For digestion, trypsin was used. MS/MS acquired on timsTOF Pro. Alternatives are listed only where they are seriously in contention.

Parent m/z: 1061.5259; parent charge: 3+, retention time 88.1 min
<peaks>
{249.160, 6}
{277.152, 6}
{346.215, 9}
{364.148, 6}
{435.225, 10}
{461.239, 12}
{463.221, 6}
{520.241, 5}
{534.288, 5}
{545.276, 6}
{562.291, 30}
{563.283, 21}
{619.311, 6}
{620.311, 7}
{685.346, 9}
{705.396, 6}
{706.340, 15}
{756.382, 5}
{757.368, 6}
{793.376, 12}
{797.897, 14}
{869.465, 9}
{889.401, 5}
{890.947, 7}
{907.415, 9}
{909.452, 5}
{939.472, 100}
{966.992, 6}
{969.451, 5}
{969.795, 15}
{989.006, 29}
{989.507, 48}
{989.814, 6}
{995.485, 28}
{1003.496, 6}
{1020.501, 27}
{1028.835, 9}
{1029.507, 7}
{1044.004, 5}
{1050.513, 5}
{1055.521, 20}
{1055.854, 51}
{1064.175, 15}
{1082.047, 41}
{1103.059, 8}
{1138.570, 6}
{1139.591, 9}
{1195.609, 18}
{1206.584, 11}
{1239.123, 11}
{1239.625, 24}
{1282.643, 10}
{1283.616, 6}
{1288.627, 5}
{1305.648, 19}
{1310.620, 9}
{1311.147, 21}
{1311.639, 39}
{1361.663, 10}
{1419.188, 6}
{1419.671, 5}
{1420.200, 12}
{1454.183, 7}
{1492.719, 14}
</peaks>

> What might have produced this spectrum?
VVFDTGSSNLWVPSVHC(+57.02)SILDIAC(+57.02)QLHK
Probability correct: 95%
Alternative assignments: none

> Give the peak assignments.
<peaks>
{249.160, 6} [unassigned]
{277.152, 6} [unassigned]
{346.215, 9} [b3]
{364.148, 6} [int FDT]
{435.225, 10} [unassigned]
{461.239, 12} [b4]
{463.221, 6} [int VFDT]
{520.241, 5} [unassigned]
{534.288, 5} [a5]
{545.276, 6} [unassigned]
{562.291, 30} [b5]
{563.283, 21} [unassigned]
{619.311, 6} [b6]
{620.311, 7} [unassigned]
{685.346, 9} [y5]
{705.396, 6} [unassigned]
{706.340, 15} [b7]
{756.382, 5} [y6]
{757.368, 6} [unassigned]
{793.376, 12} [b8]
{797.897, 14} [y13++]
{869.465, 9} [y7]
{889.401, 5} [b9-H2O]
{890.947, 7} [y15++]
{907.415, 9} [b9]
{909.452, 5} [unassigned]
{939.472, 100} [y16++]
{966.992, 6} [unassigned]
{969.451, 5} [unassigned]
{969.795, 15} [unassigned]
{989.006, 29} [y17++]
{989.507, 48} [y17++ isotope]
{989.814, 6} [unassigned]
{995.485, 28} [y26+++]
{1003.496, 6} [unassigned]
{1020.501, 27} [b10]
{1028.835, 9} [unassigned]
{1029.507, 7} [unassigned]
{1044.004, 5} [unassigned]
{1050.513, 5} [unassigned]
{1055.521, 20} [precursor-H2O+++]
{1055.854, 51} [precursor-NH3+++]
{1064.175, 15} [unassigned]
{1082.047, 41} [y18++]
{1103.059, 8} [unassigned]
{1138.570, 6} [unassigned]
{1139.591, 9} [unassigned]
{1195.609, 18} [y20++]
{1206.584, 11} [b11]
{1239.123, 11} [y21++]
{1239.625, 24} [y21++ isotope]
{1282.643, 10} [y22++]
{1283.616, 6} [unassigned]
{1288.627, 5} [b12-NH3]
{1305.648, 19} [b12]
{1310.620, 9} [unassigned]
{1311.147, 21} [y23++]
{1311.639, 39} [y23++ isotope]
{1361.663, 10} [y24++]
{1419.188, 6} [y25++]
{1419.671, 5} [unassigned]
{1420.200, 12} [unassigned]
{1454.183, 7} [unassigned]
{1492.719, 14} [y26++]
</peaks>